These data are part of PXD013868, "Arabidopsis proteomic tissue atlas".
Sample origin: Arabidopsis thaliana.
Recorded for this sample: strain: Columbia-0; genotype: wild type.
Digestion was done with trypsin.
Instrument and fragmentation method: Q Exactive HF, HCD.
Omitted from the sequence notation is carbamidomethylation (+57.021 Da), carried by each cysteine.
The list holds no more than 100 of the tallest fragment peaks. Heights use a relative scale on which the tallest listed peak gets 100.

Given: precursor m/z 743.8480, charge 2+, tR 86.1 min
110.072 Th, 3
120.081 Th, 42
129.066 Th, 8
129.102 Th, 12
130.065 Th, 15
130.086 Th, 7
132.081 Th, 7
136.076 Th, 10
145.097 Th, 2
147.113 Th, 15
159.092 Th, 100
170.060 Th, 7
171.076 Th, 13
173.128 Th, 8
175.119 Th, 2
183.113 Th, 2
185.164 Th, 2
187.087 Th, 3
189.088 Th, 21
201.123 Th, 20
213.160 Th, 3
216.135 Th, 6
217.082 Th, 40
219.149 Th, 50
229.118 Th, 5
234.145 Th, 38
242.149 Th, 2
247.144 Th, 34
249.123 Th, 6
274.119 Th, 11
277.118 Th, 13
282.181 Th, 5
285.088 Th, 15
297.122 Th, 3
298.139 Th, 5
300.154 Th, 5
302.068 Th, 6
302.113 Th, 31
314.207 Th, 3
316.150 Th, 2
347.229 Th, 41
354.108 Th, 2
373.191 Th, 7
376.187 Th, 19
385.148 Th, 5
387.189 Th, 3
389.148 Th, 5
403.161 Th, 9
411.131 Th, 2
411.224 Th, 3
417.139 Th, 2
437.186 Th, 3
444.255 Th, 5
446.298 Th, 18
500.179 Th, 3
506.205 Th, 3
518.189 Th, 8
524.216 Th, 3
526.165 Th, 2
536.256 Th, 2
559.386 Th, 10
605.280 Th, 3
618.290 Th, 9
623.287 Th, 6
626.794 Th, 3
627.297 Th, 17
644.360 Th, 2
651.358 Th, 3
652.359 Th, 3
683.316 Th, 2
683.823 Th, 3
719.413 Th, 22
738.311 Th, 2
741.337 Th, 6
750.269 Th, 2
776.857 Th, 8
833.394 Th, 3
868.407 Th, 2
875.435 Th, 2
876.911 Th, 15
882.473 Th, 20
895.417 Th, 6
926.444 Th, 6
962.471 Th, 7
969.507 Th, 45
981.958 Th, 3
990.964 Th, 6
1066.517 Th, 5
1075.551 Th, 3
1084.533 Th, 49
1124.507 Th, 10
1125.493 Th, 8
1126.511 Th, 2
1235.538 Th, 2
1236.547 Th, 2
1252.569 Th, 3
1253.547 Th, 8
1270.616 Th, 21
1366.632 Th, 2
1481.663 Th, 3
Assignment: TDWDSYCLVLSK
Assignment confidence: 0.99
Modified residues: only the fixed ones
Monoisotopic mass: 1485.6810 Da
Precursor error: +0.3 ppm
Explained intensity: 60%
Bonds covered: 10 of 11
Residues whose order the peaks leave open: T1-D2
Matched peaks:
mz,ion
147.11,y1
234.15,y2
347.23,y3
446.30,y4
559.39,y5
719.41,y6
882.47,y7
969.51,y8
1084.53,y9
1270.62,y10
217.08,b2
403.16,b3
518.19,b4
1253.55,b10
129.10,y1-18
130.09,y1-17
216.14,y2-18
1066.52,y9-18
627.30,y10-17^2+
385.15,b3-18
500.18,b4-18
750.27,b6-18
1235.54,b10-18
189.09,a2
173.13,int. LS-28
183.11,int. LS-18
185.16,int. LV-28
201.12,int. LS
213.16,int. LV
274.12,int. DW-28
302.11,int. DW
373.19,int. CLV
389.15,int. WDS
411.13,int. SYC
417.14,int. DWD
437.19,int. YCL
524.22,int. SYCL
536.26,int. YCLV
136.08,Y immonium
159.09,W immonium
1236.55,b10-18 isotope